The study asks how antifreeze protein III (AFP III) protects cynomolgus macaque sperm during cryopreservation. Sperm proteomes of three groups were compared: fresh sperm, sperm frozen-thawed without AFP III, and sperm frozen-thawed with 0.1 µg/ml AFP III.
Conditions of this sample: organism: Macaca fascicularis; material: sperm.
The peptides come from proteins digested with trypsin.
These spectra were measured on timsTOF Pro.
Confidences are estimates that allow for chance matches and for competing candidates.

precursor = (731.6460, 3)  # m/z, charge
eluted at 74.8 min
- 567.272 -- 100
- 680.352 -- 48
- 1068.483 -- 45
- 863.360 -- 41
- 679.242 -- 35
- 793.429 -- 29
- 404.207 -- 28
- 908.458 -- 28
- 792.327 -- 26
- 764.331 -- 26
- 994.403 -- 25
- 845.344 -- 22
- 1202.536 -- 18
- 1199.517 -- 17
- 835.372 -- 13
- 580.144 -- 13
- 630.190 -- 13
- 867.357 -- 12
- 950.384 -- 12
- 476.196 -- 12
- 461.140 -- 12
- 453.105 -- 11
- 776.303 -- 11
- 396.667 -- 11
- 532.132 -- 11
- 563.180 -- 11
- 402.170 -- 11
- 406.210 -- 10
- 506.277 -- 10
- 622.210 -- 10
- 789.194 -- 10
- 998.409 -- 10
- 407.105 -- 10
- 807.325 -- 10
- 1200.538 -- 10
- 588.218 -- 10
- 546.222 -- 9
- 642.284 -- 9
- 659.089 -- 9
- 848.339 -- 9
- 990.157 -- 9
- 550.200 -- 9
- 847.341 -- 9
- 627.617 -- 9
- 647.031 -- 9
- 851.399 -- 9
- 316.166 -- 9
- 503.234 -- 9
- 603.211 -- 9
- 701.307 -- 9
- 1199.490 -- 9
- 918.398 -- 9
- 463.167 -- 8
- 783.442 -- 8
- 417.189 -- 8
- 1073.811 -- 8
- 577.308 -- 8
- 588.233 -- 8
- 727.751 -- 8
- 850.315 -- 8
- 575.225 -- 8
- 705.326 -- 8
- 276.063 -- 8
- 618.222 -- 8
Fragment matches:
404.207,y4
567.272,y5 +Y
680.352,y6 +I
793.429,y7 +I
908.458,y8 +D
1068.483,y9 +C[Carbamidomethyl]
1199.517,y10 +M
701.307,y12(2+) +AM
550.200,b6
679.242,b7 +E
792.327,b8 +L
863.360,b9 +A
994.403,b10 +M
950.384,y17-18(2+)
845.344,b9-18
764.331,a8
835.372,a9
276.063,internal-C[Carbamidomethyl]D
316.166,internal-LAM
Candidate peptides:
1. AFGGGC[Carbamidomethyl]ELAMMC[Carbamidomethyl]DIIYAGEK (99%)
Mods: carbamidomethylation on C6 and carbamidomethylation on C12
Formula: C93H145N23O30S4
Calculated monoisotopic mass: 2191.9411 Da
Intensity explained: 55%
Backbone bonds with an ion: 11 of 19
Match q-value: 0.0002